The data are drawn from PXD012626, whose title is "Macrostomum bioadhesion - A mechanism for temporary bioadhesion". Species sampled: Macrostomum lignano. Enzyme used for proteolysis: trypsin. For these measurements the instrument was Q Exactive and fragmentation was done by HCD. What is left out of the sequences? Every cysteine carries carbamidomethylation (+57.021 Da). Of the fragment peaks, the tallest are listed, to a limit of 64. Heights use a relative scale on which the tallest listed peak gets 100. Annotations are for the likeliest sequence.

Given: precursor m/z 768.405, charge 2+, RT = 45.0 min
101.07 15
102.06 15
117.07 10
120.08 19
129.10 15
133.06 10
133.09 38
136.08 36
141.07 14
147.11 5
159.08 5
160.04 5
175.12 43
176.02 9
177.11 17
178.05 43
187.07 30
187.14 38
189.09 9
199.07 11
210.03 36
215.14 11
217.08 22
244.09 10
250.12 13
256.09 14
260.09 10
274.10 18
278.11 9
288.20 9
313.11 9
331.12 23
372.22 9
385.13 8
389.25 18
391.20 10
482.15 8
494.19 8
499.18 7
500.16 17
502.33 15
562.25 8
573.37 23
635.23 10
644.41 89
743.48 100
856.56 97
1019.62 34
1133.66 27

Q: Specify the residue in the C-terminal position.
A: Arginine, i.e. R.

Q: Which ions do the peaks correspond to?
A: 743.48 -> y7+, 856.56 -> y8+, 644.41 -> y6+, 175.12 -> y1+, 187.14 -> internal LT-CO, 136.08 -> Imm-Y, 1019.62 -> y9+, 187.07 -> b2+, 1133.66 -> y10+, 573.37 -> y5+, 331.12 -> internal SEN, 217.08 -> internal SE, 274.10 -> b3+, 389.25 -> y3+, 500.16 -> b5-NH3+, 102.06 -> Imm-E, 502.33 -> y4+, 256.09 -> b3-H2O+, 250.12 -> internal NY-CO, 215.14 -> internal LT, 199.07 -> internal SE-H2O, 244.09 -> internal EN, 391.20 -> internal NYL, 278.11 -> internal NY, 372.22 -> y3-NH3+, 288.20 -> y2+, 313.11 -> internal SEN-H2O, 189.09 -> internal SE-CO, 385.13 -> b4-H2O+, 494.19 -> internal SENY, 499.18 -> b5-H2O+, 159.08 -> a2+

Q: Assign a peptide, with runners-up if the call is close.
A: ADSENYLVAALTIR
Match confidence: 99%
Also possible: none

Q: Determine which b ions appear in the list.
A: b2 and b3.

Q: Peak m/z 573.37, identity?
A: The ion y5+ gives the peak at m/z 573.37; it corresponds to the last 5 residues (ALTIR), charge 1+.

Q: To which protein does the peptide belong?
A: Receptor protein-tyrosine kinase (A0A1I8GUD0), residues 2610 to 2623; number of other genes with the same peptide: 3.